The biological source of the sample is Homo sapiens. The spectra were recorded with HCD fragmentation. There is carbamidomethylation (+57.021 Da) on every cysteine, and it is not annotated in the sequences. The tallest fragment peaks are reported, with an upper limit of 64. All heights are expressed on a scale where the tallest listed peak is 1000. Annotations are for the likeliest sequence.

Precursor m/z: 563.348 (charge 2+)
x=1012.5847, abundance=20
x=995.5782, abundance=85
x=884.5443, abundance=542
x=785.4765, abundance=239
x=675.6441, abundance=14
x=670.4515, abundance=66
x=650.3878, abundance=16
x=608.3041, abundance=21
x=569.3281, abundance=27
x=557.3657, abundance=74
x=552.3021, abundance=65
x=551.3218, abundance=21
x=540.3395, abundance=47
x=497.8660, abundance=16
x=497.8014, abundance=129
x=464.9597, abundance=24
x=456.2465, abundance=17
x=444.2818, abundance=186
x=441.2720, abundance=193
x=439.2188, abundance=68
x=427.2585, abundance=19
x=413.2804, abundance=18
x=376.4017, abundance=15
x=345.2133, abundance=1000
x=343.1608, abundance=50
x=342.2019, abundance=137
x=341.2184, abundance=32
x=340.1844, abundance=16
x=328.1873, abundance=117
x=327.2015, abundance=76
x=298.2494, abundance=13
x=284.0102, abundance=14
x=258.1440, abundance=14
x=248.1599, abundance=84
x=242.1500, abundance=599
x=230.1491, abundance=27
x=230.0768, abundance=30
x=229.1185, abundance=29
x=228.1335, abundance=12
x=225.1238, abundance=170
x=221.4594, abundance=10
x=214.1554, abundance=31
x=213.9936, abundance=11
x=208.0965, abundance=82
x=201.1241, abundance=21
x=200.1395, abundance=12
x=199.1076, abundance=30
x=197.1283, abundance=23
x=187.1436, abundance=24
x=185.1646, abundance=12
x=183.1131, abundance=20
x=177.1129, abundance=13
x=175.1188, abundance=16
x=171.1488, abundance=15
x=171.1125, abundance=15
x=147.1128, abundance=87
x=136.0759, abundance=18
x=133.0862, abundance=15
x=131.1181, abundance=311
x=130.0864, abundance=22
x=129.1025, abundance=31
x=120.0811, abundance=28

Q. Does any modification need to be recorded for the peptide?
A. Negative.

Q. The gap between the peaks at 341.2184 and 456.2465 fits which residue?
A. For a gap of 115.0281, the match is aspartate (D), with residue mass 115.0269.

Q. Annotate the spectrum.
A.
147.1128  y1 +K
248.1599  y2 +T
345.2133  y3 +P
444.2818  y4 +V
557.3657  y5 +L
670.4515  y6 +L
785.4765  y7 +D
884.5443  y8 +V
242.1500  b2 +LQ
341.2184  b3 +V
456.2465  b4 +D
569.3281  b5 +L
129.1025  y1-H2O
130.0864  y1-NH3
230.1491  y2-H2O
327.2015  y3-H2O
328.1873  y3-NH3
427.2585  y4-NH3
540.3395  y5-NH3
995.5782  y9-NH3
497.8014  y9-H2O++
225.1238  b2-NH3
439.2188  b4-NH3
551.3218  b5-H2O
552.3021  b5-NH3
214.1554  a2
171.1125  int. PT-CO
197.1283  int. VP
199.1076  int. PT
200.1395  int. QV-CO
201.1241  int. DL-CO
228.1335  int. QV
229.1185  int. DL
342.2019  int. DLL
343.1608  int. QVD
441.2720  int. VDLL

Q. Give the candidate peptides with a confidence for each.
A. LQVDLLVPTK
Match probability: 0.99

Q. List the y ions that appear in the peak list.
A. y1, y2, y3, y4, y5, y6, y7 and y8.

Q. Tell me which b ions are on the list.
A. b2, b3, b4 and b5.

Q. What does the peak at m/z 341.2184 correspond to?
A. The peak at m/z 341.2184 is the ion b3, which here means the first 3 residues (LQV), charge 1+.

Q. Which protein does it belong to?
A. EGF-like repeat and discoidin I-like domain-containing protein 3 (EDIL3, O43854), residues 378 to 387.